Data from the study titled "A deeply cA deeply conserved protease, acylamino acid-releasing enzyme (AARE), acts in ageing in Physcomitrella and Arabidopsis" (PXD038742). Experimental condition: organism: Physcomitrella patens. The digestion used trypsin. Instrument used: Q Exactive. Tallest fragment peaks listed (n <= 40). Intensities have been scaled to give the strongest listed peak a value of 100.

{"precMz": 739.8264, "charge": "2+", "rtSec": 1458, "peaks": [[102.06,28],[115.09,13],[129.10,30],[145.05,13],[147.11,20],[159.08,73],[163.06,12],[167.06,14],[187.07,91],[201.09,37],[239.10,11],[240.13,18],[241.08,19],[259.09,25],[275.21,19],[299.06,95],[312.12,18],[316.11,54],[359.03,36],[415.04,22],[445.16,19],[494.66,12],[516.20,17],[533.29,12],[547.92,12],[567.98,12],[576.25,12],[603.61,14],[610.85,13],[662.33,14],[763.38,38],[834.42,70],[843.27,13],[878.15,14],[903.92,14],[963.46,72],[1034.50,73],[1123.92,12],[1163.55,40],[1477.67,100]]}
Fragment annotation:
- 147.11: y1 +K
- 275.21: y2 +K
- 533.29: y4 +EE
- 662.33: y5 +E
- 763.38: y6 +T
- 834.42: y7 +A
- 963.46: y8 +E
- 1034.50: y9 +A
- 1163.55: y10 +E
- 187.07: b2 +DA
- 316.11: b3 +E
- 445.16: b4 +E
- 516.20: b5 +A
- 129.10: y1-H2O
- 159.08: a2
- 201.09: int. AE
- 241.08: int. EE-H2O
- 259.09: int. EE
- 102.06: Imm-E
Candidate: DAEEAEATEEEKK - confident
Mods: none; Intensity explained: 61%; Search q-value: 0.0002; Source protein: 40S ribosomal protein S8 (LOC112281889, A9TGU7); Precursor neutral mass: 1477.638 Da; Order not fixed by the main ion series: D1-A2